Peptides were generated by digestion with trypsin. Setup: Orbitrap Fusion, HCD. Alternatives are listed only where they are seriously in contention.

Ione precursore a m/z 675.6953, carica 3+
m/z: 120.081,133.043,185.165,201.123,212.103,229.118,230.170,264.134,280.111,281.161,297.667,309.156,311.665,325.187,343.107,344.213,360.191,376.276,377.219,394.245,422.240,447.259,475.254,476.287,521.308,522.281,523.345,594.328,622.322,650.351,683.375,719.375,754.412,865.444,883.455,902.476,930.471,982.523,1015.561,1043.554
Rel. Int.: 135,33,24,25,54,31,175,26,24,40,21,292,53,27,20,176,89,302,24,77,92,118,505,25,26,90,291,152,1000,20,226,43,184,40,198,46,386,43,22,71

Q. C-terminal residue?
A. K, that is, lysine.

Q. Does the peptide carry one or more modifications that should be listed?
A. Yes; a TMT 6/10/11-plex tag on the N-terminus, carbamidomethylation on C11 and a TMT 6/10/11-plex tag on K13.

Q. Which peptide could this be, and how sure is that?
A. [+229.1629]-NMFPPNLVEAC[+57.0215]FK[+229.1629] (firm, 99%)

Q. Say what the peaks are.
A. 120.081 = immonium F; 133.043 = immonium C(cam); 201.123 = int VE-CO; 212.103 = int PN; 229.118 = int VE; 230.170 = cleaved tag; 309.156 = int PPN; 325.187 = int PNL; 344.213 = b1; 376.276 = y1; 422.240 = int PPNL; 447.259 = a2; 475.254 = b2; 521.308 = int PPNLV; 523.345 = y2; 594.328 = a3; 622.322 = b3; 650.351 = int PPNLVE; 683.375 = y3; 719.375 = b4; 754.412 = y4; 865.444 = y5-H2O; 883.455 = y5; 902.476 = a6; 930.471 = b6; 982.523 = y6; 1015.561 = a7; 1043.554 = b7